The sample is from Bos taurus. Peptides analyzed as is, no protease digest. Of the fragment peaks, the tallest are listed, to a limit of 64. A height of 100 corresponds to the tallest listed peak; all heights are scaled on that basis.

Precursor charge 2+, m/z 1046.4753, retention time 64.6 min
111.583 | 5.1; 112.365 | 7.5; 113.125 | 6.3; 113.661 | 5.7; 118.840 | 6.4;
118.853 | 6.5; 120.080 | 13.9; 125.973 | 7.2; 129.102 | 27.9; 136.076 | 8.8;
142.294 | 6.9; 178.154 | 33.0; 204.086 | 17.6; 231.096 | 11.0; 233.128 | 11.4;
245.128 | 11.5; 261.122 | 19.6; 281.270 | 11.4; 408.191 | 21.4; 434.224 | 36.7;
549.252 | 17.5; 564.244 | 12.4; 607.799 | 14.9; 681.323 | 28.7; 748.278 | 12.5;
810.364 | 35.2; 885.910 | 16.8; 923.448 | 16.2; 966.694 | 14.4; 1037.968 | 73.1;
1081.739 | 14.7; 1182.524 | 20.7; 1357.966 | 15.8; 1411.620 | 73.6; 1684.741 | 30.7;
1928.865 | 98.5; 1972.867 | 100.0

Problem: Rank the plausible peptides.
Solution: YPFSSVTEEELNFDKGET - 99%

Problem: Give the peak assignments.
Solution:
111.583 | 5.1 n/a; 112.365 | 7.5 n/a; 113.125 | 6.3 n/a; 113.661 | 5.7 n/a; 118.840 | 6.4 n/a;
118.853 | 6.5 n/a; 120.080 | 13.9 Imm-F; 125.973 | 7.2 n/a; 129.102 | 27.9 n/a; 136.076 | 8.8 Imm-Y;
142.294 | 6.9 n/a; 178.154 | 33.0 n/a; 204.086 | 17.6 n/a; 231.096 | 11.0 y2-H2O; 233.128 | 11.4 a2;
245.128 | 11.5 int. PF; 261.122 | 19.6 b2; 281.270 | 11.4 n/a; 408.191 | 21.4 b3; 434.224 | 36.7 y4;
549.252 | 17.5 y5; 564.244 | 12.4 b5-H2O; 607.799 | 14.9 n/a; 681.323 | 28.7 b6; 748.278 | 12.5 n/a;
810.364 | 35.2 y7; 885.910 | 16.8 n/a; 923.448 | 16.2 y8; 966.694 | 14.4 n/a; 1037.968 | 73.1 p-NH3 2+;
1081.739 | 14.7 n/a; 1182.524 | 20.7 n/a; 1357.966 | 15.8 n/a; 1411.620 | 73.6 y12; 1684.741 | 30.7 y15;
1928.865 | 98.5 y17; 1972.867 | 100.0 b17

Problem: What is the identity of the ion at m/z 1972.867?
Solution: Identity of m/z 1972.867: b17 - the first 17 residues (YPFSSVTEEELNFDKGE), charge 1+.

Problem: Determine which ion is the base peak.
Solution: The signal at m/z 1972.867 corresponds to b17, namely the first 17 residues (YPFSSVTEEELNFDKGE), charge 1+.